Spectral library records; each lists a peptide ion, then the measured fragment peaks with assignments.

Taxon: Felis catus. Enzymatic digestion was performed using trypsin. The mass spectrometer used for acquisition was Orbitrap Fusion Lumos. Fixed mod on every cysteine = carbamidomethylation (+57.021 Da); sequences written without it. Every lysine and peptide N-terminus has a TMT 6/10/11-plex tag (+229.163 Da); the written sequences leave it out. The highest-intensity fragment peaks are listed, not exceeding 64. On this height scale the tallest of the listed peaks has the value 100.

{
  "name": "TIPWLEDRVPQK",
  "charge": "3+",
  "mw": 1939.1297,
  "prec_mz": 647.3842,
  "peaks": [[110.07, 7], [120.08, 8], [169.13, 9], [175.12, 5], [175.14, 4], [178.24, 12], [188.16, 4], [230.17, 51, "cleaved tag"], [284.14, 5, "int PW"], [287.19, 6], [301.20, 7, "y3^2"], [303.22, 8, "a1"], [331.22, 34, "b1"], [376.28, 34, "y1"], [410.14, 5], [416.31, 11, "a2"], [428.78, 38, "y5^2"], [433.30, 5], [444.27, 5], [444.30, 41, "b2"], [447.26, 7], [486.30, 31, "y6^2"], [489.27, 7], [489.36, 12], [491.24, 5], [504.34, 7, "y2"], [530.31, 5], [547.78, 5], [578.32, 5], [587.32, 5], [588.34, 14], [588.43, 4], [601.39, 57, "y3"], [606.85, 5], [615.39, 12], [620.85, 27, "b8^2"], [632.71, 10], [641.38, 7, "precursor-H2O^3"], [656.39, 4], [674.36, 10], [699.43, 13], [700.45, 14, "y4"], [727.43, 23, "b4"], [735.41, 8], [740.42, 5, "y10-NH3^2"], [748.93, 87, "y10^2"], [791.94, 10], [805.47, 17, "y11^2"], [838.49, 4], [840.52, 8, "b5"], [855.99, 12], [870.48, 20], [879.42, 4], [883.00, 16], [891.51, 12], [892.01, 100], [934.48, 4], [969.56, 10, "b6"], [991.46, 4], [998.47, 6], [1084.58, 9, "b7"], [1223.66, 9, "b8-NH3"], [1339.72, 15], [1625.88, 10]]
}
Estimated confidence: very high

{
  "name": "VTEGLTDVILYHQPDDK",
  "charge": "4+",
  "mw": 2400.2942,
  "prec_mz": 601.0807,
  "peaks": [[110.07, 16, "H immonium"], [120.08, 5], [136.08, 4, "Y immonium"], [146.49, 3], [169.31, 4], [178.24, 29], [217.08, 4], [230.17, 20, "cleaved tag"], [266.12, 13], [301.13, 14], [329.24, 5, "b1"], [341.62, 4], [345.20, 5], [349.31, 4], [367.21, 12], [376.28, 33, "y1"], [395.72, 26], [406.74, 5], [414.21, 11, "int LYH"], [415.75, 5], [429.19, 6, "int YHQ"], [431.25, 19], [433.30, 5], [445.25, 68], [450.25, 5], [467.24, 6], [480.77, 37], [484.75, 7, "y6^2"], [491.30, 11, "y2"], [542.27, 5, "int LYHQ"], [555.98, 5], [559.33, 12, "b3"], [566.29, 11, "y7^2"], [573.36, 7], [578.60, 4], [590.67, 4], [605.35, 6], [616.35, 50, "b4"], [622.83, 8, "y8^2"], [676.39, 10], [679.37, 10, "y9^2"], [691.18, 4], [701.44, 8, "a5"], [703.38, 68, "y4"], [729.43, 20, "b5"], [733.41, 7], [790.43, 100], [814.41, 8, "y5-NH3"], [831.44, 10, "y5"], [889.50, 31], [945.51, 37, "b7"], [947.05, 4], [960.53, 11], [962.14, 4], [1031.58, 6], [1035.47, 4], [1044.57, 11, "b8"], [1045.56, 18], [1070.17, 4], [1102.61, 12], [1521.55, 4], [1683.70, 4], [1744.95, 5], [1871.63, 5]]
}
Estimated confidence: very high

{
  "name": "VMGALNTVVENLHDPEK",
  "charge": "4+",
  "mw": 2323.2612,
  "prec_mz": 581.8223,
  "peaks": [[102.05, 5, "E immonium"], [110.07, 22, "H immonium"], [120.08, 17], [125.82, 4], [136.08, 5], [140.05, 4], [153.07, 5], [159.09, 4], [169.13, 4], [173.13, 7], [178.24, 18], [200.19, 5], [228.13, 5, "int LN"], [230.17, 18, "cleaved tag"], [248.18, 7], [253.09, 11, "int HD"], [324.13, 6], [329.24, 5, "b1"], [343.16, 5, "int VEN"], [360.23, 5], [370.21, 4], [374.70, 4], [376.28, 36, "y1"], [427.73, 15, "y5^2"], [428.93, 5], [449.75, 18], [458.76, 8], [460.28, 5, "b2"], [473.33, 11], [481.27, 6], [486.29, 6], [505.32, 7, "y2"], [517.30, 26, "b3"], [523.34, 9], [531.70, 5], [541.30, 12, "y7^2"], [556.22, 5], [560.34, 10, "a4"], [565.32, 6], [587.34, 7], [588.34, 72, "b4"], [593.31, 12], [601.36, 6], [602.37, 100, "y3"], [603.52, 6], [605.82, 8, "y8^2"], [606.32, 8, "y8^2 13C"], [609.26, 9], [627.66, 5], [655.35, 19, "y9^2"], [664.35, 9], [701.42, 41, "b5"], [704.89, 6, "y10^2"], [705.39, 7, "y10^2 13C"], [708.33, 9], [717.40, 29, "y4"], [748.38, 6], [755.41, 6, "y11^2"], [793.39, 6], [806.88, 9], [815.47, 22, "b6"], [854.46, 15, "y5"], [898.50, 7, "b7-H2O"], [1274.26, 6]]
}
Estimated confidence: very high